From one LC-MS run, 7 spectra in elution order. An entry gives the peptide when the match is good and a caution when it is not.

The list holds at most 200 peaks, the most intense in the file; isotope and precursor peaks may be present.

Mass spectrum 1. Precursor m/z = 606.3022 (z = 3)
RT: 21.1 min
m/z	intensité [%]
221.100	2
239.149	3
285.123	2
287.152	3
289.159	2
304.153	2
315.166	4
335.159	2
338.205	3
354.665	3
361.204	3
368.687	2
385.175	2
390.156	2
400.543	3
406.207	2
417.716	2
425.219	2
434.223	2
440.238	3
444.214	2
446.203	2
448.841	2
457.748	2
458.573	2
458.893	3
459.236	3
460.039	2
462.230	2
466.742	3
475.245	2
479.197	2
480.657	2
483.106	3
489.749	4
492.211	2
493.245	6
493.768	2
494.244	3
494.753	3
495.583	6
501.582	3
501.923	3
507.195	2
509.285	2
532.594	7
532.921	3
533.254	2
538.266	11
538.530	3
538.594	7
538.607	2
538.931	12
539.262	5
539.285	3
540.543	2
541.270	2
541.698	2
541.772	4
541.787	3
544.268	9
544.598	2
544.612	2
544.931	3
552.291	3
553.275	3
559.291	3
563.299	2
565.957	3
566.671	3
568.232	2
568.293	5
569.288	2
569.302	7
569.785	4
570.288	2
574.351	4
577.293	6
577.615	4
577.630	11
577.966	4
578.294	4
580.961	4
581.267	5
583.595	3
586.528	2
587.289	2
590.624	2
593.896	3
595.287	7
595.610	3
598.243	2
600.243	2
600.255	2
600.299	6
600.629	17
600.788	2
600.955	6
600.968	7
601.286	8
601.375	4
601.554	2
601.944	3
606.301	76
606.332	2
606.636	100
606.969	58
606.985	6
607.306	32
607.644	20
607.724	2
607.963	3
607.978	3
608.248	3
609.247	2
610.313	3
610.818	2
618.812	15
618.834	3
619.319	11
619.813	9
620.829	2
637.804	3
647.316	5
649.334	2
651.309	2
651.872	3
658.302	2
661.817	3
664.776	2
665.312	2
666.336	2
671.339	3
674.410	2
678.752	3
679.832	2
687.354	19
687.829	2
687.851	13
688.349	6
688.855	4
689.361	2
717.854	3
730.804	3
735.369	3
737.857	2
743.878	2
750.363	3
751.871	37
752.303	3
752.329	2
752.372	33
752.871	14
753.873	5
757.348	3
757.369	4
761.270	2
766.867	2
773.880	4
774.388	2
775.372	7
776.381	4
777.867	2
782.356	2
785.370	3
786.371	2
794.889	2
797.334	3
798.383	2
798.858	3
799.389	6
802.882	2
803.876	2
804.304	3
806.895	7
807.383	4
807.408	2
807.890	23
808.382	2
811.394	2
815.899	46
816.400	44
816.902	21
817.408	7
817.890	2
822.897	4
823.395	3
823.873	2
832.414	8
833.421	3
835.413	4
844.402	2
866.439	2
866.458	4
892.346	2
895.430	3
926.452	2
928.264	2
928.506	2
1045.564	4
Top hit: SVQEHTFRPPYYHR - 0.99
Chemical formula: C83H117N25O22 | Error: +2.3 ppm | Matched intensity: 57% | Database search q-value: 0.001 | Precursor neutral mass: 1815.885 Da | Order not fixed by the main ion series: P10-Y11, Y12-R14
Marked peaks: 475.245 y3, 735.369 y5, 832.414 y6, 494.753 y7++, 568.293 y8++, 618.812 y9++, 687.354 y10++, 751.871 y11++, 501.582 y11+++, 815.899 y12++, 544.268 y12+++, 577.293 y13+++, 315.166 b3, 444.214 b4, 581.267 b5, 493.245 b8++, 541.772 b9++, 610.313 y9-NH3++, 806.895 y12-H2O++, 807.383 y12-NH3++, 553.275 a5, 600.299 precursor-H2O+++, 600.629 precursor-NH3+++, 606.301 precursor+++, 658.302 internal PPYYH, 544.598 y12+++ iso1, 544.931 y12+++ iso2, 577.630 y13+++ iso1, 577.966 y13+++ iso2, 600.968 precursor-NH3+++ iso1, 606.636 precursor+++ iso1, 606.969 precursor+++ iso2, 607.306 precursor+++ iso3, 610.818 y9-NH3++ iso1, 619.319 y9++ iso1, 687.851 y10++ iso1, 688.349 y10++ iso2, 688.855 y10++ iso3, 752.372 y11++ iso1, 752.871 y11++ iso2, 816.400 y12++ iso1, 816.902 y12++ iso2, 817.408 y12++ iso3, 833.421 y6 iso1

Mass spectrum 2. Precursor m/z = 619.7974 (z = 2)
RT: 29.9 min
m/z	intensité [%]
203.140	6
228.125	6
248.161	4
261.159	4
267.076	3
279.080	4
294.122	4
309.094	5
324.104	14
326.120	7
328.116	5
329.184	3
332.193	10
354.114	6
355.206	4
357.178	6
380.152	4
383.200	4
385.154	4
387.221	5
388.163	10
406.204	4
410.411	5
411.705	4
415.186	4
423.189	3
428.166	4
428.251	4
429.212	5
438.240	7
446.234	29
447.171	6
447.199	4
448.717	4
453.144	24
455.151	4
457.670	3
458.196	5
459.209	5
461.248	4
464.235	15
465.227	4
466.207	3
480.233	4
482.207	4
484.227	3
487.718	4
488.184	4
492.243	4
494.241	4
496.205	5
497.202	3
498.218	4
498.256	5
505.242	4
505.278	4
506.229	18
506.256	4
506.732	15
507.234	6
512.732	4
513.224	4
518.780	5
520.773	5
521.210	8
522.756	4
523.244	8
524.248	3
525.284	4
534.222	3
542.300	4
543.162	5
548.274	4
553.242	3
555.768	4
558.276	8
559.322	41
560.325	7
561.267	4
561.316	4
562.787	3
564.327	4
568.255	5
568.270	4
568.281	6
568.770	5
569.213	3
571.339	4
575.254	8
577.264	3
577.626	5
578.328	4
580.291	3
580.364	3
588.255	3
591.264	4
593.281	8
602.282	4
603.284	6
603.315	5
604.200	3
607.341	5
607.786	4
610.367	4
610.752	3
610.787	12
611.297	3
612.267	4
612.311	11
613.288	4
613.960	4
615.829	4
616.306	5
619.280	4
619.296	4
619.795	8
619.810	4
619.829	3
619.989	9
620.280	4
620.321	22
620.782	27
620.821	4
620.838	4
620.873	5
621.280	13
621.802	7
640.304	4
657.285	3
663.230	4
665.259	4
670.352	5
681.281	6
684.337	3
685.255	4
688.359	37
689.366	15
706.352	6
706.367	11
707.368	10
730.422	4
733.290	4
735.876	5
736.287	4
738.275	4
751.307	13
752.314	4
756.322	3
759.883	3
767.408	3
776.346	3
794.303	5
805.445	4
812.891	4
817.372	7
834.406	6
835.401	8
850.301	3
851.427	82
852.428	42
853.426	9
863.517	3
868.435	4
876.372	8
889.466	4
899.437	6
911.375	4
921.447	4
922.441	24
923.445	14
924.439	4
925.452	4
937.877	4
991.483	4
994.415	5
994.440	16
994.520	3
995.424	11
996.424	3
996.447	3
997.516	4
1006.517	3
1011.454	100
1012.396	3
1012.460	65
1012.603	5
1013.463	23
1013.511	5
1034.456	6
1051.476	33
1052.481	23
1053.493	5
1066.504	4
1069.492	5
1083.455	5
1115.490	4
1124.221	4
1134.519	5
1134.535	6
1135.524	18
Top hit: SVESELETDTK via the M+1 peak - 0.99
Chemical formula: C50H84N12O24 | Matched intensity: 17% | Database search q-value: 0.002 | Precursor neutral mass: 1237.580 Da (M+1 peak) | Order not fixed by the main ion series: S1-V2, T8-D9, T10-K11
Marked peaks: 248.161 y2, 464.235 y4, 593.281 y5, 706.367 y6, 835.401 y7, 922.441 y8, 1051.476 y9, 446.234 y4-H2O, 688.359 y6-H2O, 1034.456 y9-NH3, 610.787 precursor-NH3++, 619.296 precursor++, 619.795 precursor++ iso1, 689.366 y6-H2O iso1, 707.368 y6 iso1, 923.445 y8 iso1, 1052.481 y9 iso1, 1053.493 y9 iso2

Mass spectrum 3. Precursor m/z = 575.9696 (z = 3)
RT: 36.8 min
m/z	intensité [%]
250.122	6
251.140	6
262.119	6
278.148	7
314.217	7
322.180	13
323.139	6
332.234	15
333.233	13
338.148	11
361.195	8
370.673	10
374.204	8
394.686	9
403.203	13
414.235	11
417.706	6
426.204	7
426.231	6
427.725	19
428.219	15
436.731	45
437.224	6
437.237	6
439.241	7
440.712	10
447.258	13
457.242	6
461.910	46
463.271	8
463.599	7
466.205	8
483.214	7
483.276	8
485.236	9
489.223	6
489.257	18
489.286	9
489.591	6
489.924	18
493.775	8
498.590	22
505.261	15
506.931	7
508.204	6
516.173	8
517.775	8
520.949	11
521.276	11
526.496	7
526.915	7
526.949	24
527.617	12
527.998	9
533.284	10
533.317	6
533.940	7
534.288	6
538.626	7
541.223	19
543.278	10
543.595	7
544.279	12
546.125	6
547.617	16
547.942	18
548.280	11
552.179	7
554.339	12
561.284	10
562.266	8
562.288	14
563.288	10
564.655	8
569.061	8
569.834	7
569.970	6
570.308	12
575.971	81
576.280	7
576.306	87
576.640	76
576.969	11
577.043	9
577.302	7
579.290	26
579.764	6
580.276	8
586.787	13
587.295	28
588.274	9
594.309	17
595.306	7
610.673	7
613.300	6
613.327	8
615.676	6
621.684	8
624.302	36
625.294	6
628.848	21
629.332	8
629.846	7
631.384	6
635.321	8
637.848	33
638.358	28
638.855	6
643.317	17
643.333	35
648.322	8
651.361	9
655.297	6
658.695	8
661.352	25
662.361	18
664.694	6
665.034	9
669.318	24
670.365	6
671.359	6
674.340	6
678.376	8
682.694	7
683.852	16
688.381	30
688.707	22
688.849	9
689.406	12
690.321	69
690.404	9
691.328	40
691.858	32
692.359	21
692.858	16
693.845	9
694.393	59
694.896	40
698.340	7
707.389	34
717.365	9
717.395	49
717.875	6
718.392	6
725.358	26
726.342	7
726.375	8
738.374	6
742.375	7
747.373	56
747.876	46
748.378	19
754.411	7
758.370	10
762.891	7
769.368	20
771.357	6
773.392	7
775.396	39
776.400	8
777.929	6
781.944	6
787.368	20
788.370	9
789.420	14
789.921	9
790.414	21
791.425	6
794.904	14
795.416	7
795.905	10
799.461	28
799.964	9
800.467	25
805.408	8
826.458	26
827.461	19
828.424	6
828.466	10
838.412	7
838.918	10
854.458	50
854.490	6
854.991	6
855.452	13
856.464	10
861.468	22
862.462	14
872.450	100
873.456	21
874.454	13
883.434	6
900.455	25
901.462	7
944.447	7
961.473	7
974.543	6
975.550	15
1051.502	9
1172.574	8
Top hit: FIT[-18.0106]PIYHPNVDDKGK - 0.85
Chemical formula: C81H120N20O22 | Error: -0.9 ppm | Matched intensity: 36% | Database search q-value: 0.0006 | Precursor neutral mass: 1724.887 Da | Order not fixed by the main ion series: K13-G14
Marked peaks: 332.234 y3, 447.258 y4, 562.288 y5, 661.352 y6, 775.396 y7, 872.450 y8, 436.731 y8++, 505.261 y9++, 1172.574 y10, 586.787 y10++, 643.333 y11++, 691.858 y12++, 489.257 y13+++, 526.949 y14+++, 554.339 b5, 717.395 b6, 854.458 b7, 427.725 b7++, 533.284 b9++, 790.414 b14++, 314.217 y3-H2O, 544.279 y5-H2O, 322.180 y6-H2O++, 758.370 y7-NH3, 428.219 y8-NH3++, 688.849 b12-H2O++, 689.406 a6, 569.970 precursor-H2O+++, 570.308 precursor-NH3+++, 575.971 precursor+++, 541.223 internal PNVDD, 669.318 internal PNVDDK, 489.591 y13+++ iso1, 563.288 y5 iso1, 576.306 precursor+++ iso1, 576.640 precursor+++ iso2, 576.969 precursor+++ iso3, 662.361 y6 iso1, 690.404 a6 iso1, 692.359 y12++ iso1, 692.858 y12++ iso2, 718.392 b6 iso1, 776.400 y7 iso1, 873.456 y8 iso1, 874.454 y8 iso2

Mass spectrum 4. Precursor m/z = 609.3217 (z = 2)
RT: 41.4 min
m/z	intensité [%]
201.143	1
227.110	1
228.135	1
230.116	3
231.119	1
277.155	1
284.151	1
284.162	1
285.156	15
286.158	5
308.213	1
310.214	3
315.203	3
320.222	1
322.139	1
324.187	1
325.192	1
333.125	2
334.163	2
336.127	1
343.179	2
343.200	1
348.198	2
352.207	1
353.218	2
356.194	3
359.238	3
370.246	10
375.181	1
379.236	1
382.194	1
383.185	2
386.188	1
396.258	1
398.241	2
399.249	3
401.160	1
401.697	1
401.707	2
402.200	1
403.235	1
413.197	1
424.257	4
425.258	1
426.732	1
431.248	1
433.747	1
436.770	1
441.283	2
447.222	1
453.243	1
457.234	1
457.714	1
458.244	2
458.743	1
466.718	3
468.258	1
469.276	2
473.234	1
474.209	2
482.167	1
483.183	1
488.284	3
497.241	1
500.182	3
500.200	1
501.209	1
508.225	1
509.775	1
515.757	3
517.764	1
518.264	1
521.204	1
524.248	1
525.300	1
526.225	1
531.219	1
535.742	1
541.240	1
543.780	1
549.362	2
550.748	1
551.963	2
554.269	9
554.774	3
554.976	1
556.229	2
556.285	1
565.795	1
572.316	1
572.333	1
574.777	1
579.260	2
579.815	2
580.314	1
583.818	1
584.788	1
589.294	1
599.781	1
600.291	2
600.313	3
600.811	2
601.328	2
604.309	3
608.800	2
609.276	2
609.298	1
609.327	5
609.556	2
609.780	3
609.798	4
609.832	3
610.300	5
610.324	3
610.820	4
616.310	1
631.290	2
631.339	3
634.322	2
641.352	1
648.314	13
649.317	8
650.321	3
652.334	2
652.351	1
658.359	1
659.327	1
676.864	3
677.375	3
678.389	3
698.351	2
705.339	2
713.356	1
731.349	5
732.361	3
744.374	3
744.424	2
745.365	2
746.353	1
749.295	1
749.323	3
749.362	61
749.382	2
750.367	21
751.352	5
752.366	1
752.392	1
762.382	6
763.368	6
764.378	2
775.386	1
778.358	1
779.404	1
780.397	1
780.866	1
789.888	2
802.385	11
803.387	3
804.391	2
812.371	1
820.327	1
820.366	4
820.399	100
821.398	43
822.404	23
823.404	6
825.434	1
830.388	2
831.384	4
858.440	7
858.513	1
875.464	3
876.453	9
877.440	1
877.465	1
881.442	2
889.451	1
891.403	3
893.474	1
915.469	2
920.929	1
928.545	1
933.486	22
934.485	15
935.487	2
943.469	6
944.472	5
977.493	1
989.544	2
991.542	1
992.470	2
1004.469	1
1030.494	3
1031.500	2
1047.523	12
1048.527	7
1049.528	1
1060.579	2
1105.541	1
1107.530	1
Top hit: GLNIASC[+71.0371]EIAR - 0.70
Precursor neutral mass: 1216.629 Da
Marked peaks: 359.238 y3, 488.284 y4, 749.362 y6, 375.181 y6++, 820.399 y7, 933.486 y8, 1047.523 y9, 285.156 b3, 398.241 b4, 469.276 b5, 731.349 y6-H2O, 802.385 y7-H2O, 401.697 y7-H2O++, 915.469 y8-H2O, 458.244 y8-H2O++, 1030.494 y9-NH3, 515.757 y9-NH3++, 370.246 a4, 441.283 a5, 600.313 precursor-H2O++, 228.135 internal LN, 333.125 internal ASC[+71.0371], 286.158 b3 iso1, 402.200 y7-H2O++ iso1, 458.743 y8-H2O++ iso1, 600.811 precursor-H2O++ iso1, 750.367 y6 iso1, 803.387 y7-H2O iso1, 804.391 y7-H2O iso2, 821.398 y7 iso1, 822.404 y7 iso2, 823.404 y7 iso3, 934.485 y8 iso1, 935.487 y8 iso2, 1031.500 y9-NH3 iso1, 1048.527 y9 iso1, 1049.528 y9 iso2

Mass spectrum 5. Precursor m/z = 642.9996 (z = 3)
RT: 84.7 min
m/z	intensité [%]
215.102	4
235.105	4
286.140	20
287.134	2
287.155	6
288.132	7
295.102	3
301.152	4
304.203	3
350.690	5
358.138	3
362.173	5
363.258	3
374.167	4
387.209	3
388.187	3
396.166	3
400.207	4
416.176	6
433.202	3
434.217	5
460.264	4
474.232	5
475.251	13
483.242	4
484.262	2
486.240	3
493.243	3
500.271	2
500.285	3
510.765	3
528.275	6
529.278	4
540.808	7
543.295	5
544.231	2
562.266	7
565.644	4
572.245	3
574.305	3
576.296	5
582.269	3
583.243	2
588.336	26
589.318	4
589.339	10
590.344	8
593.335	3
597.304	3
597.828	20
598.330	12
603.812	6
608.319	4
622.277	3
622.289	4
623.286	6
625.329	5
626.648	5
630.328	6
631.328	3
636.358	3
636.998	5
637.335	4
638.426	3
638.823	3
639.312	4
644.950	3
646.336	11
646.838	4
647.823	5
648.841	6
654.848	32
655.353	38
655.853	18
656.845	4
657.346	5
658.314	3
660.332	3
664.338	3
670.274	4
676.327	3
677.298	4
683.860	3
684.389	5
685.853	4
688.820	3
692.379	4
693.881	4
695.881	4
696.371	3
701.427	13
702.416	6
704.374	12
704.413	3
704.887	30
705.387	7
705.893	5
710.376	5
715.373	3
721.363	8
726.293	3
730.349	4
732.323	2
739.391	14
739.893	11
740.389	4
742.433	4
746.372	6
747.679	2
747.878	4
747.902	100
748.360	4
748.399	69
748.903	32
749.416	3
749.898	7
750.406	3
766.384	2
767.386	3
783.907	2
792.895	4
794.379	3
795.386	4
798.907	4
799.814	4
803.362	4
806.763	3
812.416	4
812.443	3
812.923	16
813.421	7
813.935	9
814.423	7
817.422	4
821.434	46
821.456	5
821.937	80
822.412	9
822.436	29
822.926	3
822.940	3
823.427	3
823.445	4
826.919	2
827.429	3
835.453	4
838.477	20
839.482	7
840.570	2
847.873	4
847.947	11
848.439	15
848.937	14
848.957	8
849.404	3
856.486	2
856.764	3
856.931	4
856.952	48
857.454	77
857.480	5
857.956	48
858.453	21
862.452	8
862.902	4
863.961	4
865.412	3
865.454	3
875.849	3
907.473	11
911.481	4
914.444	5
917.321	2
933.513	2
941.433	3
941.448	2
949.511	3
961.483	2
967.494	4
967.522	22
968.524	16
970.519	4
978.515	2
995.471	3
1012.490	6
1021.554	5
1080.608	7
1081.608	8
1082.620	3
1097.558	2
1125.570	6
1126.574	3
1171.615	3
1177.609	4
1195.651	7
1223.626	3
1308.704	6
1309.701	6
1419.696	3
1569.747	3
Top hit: DVAFSVNNIEHIVE[+14.0157]QAK - 0.25
Precursor neutral mass: 1925.977 Da
Marked peaks: 588.336 y5, 701.427 y6, 838.477 y7, 967.522 y8, 484.262 y8++, 1080.608 y9, 540.808 y9++, 597.828 y10++, 1308.704 y11, 654.848 y11++, 704.374 y12++, 747.902 y13++, 821.434 y14++, 856.952 y15++, 215.102 b2, 286.140 b3, 433.202 b4, 684.389 y6-NH3, 821.456 y7-NH3, 949.511 y8-H2O, 475.251 y8-H2O++, 1177.609 y10-NH3, 589.318 y10-NH3++, 646.336 y11-NH3++, 695.881 y12-NH3++, 739.391 y13-NH3++, 812.416 y14-H2O++, 812.923 y14-NH3++, 847.947 y15-H2O++, 848.439 y15-NH3++, 636.998 precursor-H2O+++, 301.152 internal SVN, 589.339 y5 iso1, 590.344 y5 iso2, 598.330 y10++ iso1, 637.335 precursor-H2O+++ iso1, 646.838 y11-NH3++ iso1, 655.353 y11++ iso1, 655.853 y11++ iso2, 739.893 y13-NH3++ iso1, 740.389 y13-NH3++ iso2, 748.399 y13++ iso1, 748.903 y13++ iso2, 813.421 y14-NH3++ iso1, 821.937 y14++ iso1, 822.436 y14++ iso2, 822.940 y14++ iso3, 839.482 y7 iso1, 848.937 y15-NH3++ iso1, 857.454 y15++ iso1, 857.956 y15++ iso2, 858.453 y15++ iso3, 968.524 y8 iso1, 1081.608 y9 iso1, 1082.620 y9 iso2, 1309.701 y11 iso1

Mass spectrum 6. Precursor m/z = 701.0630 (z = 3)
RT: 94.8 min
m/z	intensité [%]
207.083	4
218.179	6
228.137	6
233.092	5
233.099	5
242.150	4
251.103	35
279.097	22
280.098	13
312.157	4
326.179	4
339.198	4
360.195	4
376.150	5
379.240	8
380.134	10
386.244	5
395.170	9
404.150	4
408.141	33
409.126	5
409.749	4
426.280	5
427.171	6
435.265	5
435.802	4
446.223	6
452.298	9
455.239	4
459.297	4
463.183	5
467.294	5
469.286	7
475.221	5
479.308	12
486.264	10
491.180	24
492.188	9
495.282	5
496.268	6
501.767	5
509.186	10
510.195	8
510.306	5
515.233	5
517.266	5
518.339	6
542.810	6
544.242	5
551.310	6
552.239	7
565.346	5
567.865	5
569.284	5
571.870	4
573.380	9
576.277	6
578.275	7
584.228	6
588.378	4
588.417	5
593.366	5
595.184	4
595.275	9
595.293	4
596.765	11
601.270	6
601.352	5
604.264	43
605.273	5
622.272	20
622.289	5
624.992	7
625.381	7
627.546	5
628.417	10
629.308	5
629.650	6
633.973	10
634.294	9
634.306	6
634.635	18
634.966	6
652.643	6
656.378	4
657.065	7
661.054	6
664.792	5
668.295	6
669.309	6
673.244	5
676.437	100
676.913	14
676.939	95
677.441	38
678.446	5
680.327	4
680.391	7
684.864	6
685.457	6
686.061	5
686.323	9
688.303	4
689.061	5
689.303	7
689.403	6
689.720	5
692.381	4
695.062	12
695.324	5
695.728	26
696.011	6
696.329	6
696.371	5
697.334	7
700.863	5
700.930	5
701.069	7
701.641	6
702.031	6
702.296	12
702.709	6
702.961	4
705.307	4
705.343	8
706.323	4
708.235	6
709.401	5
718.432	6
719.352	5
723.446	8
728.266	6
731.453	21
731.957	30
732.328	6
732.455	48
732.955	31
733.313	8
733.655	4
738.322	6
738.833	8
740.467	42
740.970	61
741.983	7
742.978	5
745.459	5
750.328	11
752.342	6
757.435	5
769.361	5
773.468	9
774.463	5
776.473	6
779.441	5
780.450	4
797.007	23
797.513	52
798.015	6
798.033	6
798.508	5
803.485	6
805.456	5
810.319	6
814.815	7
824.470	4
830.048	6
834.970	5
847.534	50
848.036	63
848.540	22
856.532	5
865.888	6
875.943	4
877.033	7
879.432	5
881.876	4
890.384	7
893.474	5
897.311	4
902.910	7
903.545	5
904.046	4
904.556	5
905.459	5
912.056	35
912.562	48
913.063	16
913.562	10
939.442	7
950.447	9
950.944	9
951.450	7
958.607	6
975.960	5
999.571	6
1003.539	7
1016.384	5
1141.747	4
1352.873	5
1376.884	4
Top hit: DYETLQPLAISK[+57.0215]LIAAVAK - 0.40
Precursor neutral mass: 2100.167 Da
Marked peaks: 459.297 y5, 685.457 y7, 479.308 y9++, 1141.747 y11, 676.437 y13++, 740.467 y14++, 797.007 y15++, 847.534 y16++, 912.056 y17++, 279.097 b2, 408.141 b3, 509.186 b4, 622.272 b5, 750.328 b6, 731.453 y14-H2O++, 731.957 y14-NH3++, 903.545 y17-NH3++, 491.180 b4-H2O, 604.264 b5-H2O, 732.328 b6-H2O, 733.313 b6-NH3, 251.103 a2, 695.062 precursor-H2O+++, 701.069 precursor+++, 242.150 internal AAV, 676.939 y13++ iso1, 677.441 y13++ iso2, 732.455 y14-NH3++ iso1, 732.955 y14-NH3++ iso2, 740.970 y14++ iso1, 848.036 y16++ iso1, 848.540 y16++ iso2, 904.046 y17-NH3++ iso1, 912.562 y17++ iso1, 913.063 y17++ iso2, 913.562 y17++ iso3

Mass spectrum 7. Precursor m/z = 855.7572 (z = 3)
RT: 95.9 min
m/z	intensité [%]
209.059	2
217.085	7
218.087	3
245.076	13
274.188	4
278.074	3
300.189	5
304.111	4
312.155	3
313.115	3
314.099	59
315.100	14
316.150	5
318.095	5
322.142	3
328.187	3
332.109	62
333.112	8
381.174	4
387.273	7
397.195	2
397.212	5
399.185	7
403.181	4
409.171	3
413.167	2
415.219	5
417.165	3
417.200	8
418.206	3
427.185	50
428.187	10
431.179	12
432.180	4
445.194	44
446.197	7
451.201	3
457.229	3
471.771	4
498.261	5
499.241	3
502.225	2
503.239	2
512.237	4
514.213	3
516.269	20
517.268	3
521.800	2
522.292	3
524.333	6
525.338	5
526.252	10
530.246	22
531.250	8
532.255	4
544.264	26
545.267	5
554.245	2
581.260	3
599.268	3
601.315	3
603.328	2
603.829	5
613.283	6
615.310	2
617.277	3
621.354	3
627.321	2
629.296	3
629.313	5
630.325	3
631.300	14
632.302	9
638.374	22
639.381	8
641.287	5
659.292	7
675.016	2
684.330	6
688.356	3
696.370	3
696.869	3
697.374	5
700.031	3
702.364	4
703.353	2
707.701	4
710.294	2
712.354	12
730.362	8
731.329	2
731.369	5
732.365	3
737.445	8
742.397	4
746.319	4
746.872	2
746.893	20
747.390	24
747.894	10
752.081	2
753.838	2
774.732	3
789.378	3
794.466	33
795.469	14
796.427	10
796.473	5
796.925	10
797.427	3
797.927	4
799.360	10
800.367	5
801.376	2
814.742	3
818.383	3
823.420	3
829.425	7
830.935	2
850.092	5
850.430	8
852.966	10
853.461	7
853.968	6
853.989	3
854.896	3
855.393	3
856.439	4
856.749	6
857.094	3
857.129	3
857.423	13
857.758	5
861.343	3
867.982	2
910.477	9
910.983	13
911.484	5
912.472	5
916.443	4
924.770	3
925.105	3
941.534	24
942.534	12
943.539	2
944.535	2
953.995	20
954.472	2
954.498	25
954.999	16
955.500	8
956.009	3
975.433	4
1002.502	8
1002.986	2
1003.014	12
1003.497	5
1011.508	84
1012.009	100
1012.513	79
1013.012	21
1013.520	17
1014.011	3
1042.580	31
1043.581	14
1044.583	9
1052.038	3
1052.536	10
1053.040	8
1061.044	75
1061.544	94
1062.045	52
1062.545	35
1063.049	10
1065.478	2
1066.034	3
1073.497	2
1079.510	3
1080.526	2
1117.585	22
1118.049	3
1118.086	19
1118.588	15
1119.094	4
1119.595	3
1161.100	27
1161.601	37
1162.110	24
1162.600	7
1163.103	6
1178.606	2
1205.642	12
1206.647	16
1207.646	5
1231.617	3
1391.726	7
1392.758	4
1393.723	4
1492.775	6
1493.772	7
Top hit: DESLVDSDLVTWYTFGVNHVVR[+14.0157] - 0.70
Precursor neutral mass: 2564.250 Da
Marked peaks: 387.273 y3, 524.333 y4, 638.374 y5, 737.445 y6, 794.466 y7, 941.534 y8, 1042.580 y9, 521.800 y9++, 1205.642 y10, 603.328 y10++, 1391.726 y11, 696.370 y11++, 1492.775 y12, 746.893 y12++, 796.427 y13++, 852.966 y14++, 910.477 y15++, 953.995 y16++, 1011.508 y17++, 1061.044 y18++, 1117.585 y19++, 1161.100 y20++, 245.076 b2, 332.109 b3, 445.194 b4, 544.264 b5, 659.292 b6, 746.319 b7, 861.343 b8, 1073.497 b10, 621.354 y5-NH3, 1002.502 y17-H2O++, 1002.986 y17-NH3++, 1052.038 y18-H2O++, 1052.536 y18-NH3++, 314.099 b3-H2O, 427.185 b4-H2O, 526.252 b5-H2O, 641.287 b6-H2O, 217.085 a2, 304.111 a3, 417.200 a4, 516.269 a5, 850.092 precursor-NH3+++, 316.150 internal SDL, 318.095 internal DSD, 328.187 internal LVD, 415.219 internal SLVD, 417.165 internal VDSD, 418.206 internal FGVN, 431.179 internal DSDL, 451.201 internal TWY, 315.100 b3-H2O iso1, 333.112 b3 iso1, 428.187 b4-H2O iso1, 432.180 internal DSDL iso1, 446.197 b4 iso1, 517.268 a5 iso1, 525.338 y4 iso1, 545.267 b5 iso1, 639.381 y5 iso1, 696.869 y11++ iso1, 697.374 y11++ iso2, 747.390 y12++ iso1, 747.894 y12++ iso2, 795.469 y7 iso1, 796.473 y7 iso2, 796.925 y13++ iso1, 797.427 y13++ iso2, 797.927 y13++ iso3, 850.430 precursor-NH3+++ iso1, 853.461 y14++ iso1, 853.968 y14++ iso2, 910.983 y15++ iso1, 911.484 y15++ iso2, 942.534 y8 iso1, 943.539 y8 iso2, 944.535 y8 iso3, 954.498 y16++ iso1, 954.999 y16++ iso2, 955.500 y16++ iso3, 1012.009 y17++ iso1, 1012.513 y17++ iso2, 1013.012 y17++ iso3, 1043.581 y9 iso1, 1044.583 y9 iso2, 1053.040 y18-NH3++ iso1, 1061.544 y18++ iso1, 1062.045 y18++ iso2, 1062.545 y18++ iso3, 1118.086 y19++ iso1, 1118.588 y19++ iso2, 1119.094 y19++ iso3, 1161.601 y20++ iso1, 1162.110 y20++ iso2, 1206.647 y10 iso1, 1207.646 y10 iso2, 1493.772 y12 iso1

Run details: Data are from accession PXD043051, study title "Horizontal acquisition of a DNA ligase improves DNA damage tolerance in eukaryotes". Sample: Adineta vaga. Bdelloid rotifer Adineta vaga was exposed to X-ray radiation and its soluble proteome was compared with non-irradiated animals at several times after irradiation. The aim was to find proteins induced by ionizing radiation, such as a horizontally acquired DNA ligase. The sample: material: whole animal soluble protein extract. Enzymatic digestion was performed using trypsin. What were the spectra measured on? timsTOF Pro.